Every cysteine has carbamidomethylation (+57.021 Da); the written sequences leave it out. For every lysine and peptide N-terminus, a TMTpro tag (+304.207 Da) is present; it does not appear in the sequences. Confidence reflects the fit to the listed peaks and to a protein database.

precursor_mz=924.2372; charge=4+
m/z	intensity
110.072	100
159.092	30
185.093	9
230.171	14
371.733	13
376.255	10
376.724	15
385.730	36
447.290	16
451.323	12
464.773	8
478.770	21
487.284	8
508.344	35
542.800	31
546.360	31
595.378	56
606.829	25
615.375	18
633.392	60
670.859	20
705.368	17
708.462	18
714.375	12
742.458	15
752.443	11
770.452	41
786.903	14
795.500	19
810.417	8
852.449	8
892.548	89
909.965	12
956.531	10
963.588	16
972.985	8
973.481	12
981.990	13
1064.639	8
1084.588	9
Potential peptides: {"AAVSHWQQQSYLDSGIHSGATTTAPSLSGK": "99%"}
Mass error: +4.1 ppm
Share of listed intensity explained: 92%
Bond coverage: 21 of 29
From protein: Catenin beta-1 (Ctnnb1, Q02248)
Residues: 20-49
Measured neutral mass: 3692.920 Da
Stretches of unproven order: Y11-L12, S14-G15, I16-T22
Peak identities: 110.072 [imm. H], 159.092 [imm. W], 185.093 [PS internal], 376.255 [b1], 376.724 [b5-H2O++], 385.730 [b5++], 447.290 [b2], 451.323 [y1], 478.770 [b6++], 508.344 [y2], 542.800 [b7++], 546.360 [b3], 595.378 [y3], 606.829 [b8++], 633.392 [b4], 670.859 [b9++], 705.368 [b10-H2O++], 708.462 [y4], 714.375 [b10++], 742.458 [a5], 752.443 [b5-H2O], 770.452 [b5], 786.903 [b11-H2O++], 795.500 [y5], 852.449 [b12++], 892.548 [y6], 909.965 [b13++], 956.531 [b6], 963.588 [y7], 972.985 [b15-H2O++], 973.481 [b15-NH3++], 981.990 [b15++], 1064.639 [y8], 1084.588 [b7]

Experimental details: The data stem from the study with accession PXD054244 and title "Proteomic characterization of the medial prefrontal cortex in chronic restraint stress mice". The sample was taken from Mus musculus. Sample details: material: medial prefrontal cortex. The digesting enzyme was trypsin. Spectra were acquired on Orbitrap Fusion Lumos.